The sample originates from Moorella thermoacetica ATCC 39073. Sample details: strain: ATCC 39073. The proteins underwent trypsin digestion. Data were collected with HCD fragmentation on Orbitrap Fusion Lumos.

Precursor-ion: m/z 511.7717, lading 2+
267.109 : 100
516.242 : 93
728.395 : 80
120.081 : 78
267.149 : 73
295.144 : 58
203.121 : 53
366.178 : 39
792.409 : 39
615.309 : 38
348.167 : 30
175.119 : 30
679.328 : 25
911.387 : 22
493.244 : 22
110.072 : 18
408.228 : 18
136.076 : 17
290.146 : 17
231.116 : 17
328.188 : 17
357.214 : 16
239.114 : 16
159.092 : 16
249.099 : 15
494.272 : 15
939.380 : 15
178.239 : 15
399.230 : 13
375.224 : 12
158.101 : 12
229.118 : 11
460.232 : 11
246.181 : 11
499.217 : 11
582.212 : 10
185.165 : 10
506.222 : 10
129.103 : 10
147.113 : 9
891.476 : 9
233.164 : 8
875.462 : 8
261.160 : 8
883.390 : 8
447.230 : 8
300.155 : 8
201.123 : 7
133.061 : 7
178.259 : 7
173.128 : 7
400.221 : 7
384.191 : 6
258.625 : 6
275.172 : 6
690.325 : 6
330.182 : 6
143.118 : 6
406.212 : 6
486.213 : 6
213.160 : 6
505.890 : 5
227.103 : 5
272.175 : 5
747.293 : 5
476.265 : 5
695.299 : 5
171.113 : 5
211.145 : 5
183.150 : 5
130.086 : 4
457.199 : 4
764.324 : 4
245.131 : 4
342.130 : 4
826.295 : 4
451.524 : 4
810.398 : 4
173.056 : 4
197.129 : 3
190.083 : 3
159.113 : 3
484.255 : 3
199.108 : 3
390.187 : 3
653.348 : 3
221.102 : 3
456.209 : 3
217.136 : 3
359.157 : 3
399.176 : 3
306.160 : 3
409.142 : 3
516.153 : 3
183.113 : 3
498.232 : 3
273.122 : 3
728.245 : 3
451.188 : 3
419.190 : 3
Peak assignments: 175.119 (y1), 290.146 (y2), 419.190 (y3), 516.242 (y4), 258.625 (y4^2), 615.309 (y5), 728.395 (y6), 875.462 (y7), 295.144 (b2), 408.228 (b3), 273.122 (y2-17), 498.232 (y4-18), 499.217 (y4-17), 267.149 (a2), 342.130 (internal-PED), 120.081 (imm. F)
Interpretation: FFLVPEDR
Match confidence: 99%
Mods: none
Elemental formula: C49H71N11O13
Error: +5.4 ppm
Matched intensity: 37%
Cleavages seen: 7 of 7
Observed mass: 1021.529 Da
Order not fixed by the main ion series: none